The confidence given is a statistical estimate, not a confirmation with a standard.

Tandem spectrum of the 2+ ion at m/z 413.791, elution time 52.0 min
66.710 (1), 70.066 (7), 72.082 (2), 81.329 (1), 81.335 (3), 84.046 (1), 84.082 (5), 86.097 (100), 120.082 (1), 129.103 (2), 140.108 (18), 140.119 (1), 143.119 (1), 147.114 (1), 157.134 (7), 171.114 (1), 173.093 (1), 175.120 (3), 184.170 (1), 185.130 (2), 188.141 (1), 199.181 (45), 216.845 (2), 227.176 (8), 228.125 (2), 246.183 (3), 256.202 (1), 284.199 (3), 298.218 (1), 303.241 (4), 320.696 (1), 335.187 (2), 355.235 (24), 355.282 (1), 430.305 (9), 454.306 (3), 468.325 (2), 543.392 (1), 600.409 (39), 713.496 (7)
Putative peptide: LLGLK[+56.0262]VK (prob. 85%)
Modifications: propionylation on K5; Formula: C40H75N9O9; Calculated monoisotopic mass: 825.5688 Da; Cleavages seen: 6 of 6; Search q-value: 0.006; Measured neutral mass: 825.567 Da
Fragment assignments: immonium V 72.082, immonium K-NH3 84.082, immonium L/I 86.097, y1-H2O 129.103, int. LG-CO 143.119, y1 147.114, int. LG 171.114, a2 199.181, b2 227.176, y2 246.183, a3 256.202, b3 284.199, int. GLK[+56.0262] 355.235, y3 430.305, int. GLK[+56.0262]V 454.306, y4 543.392, y5 600.409, y6 713.496

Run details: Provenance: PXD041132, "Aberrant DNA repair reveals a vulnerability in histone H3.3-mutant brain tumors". Organism(s): Homo sapiens. The sample: strain: U2OS; material: cells (histone gel bands from total extract). Protein digestion was performed with trypsin. The mass spectrometer used was Q Exactive HF, with HCD as the fragmentation method.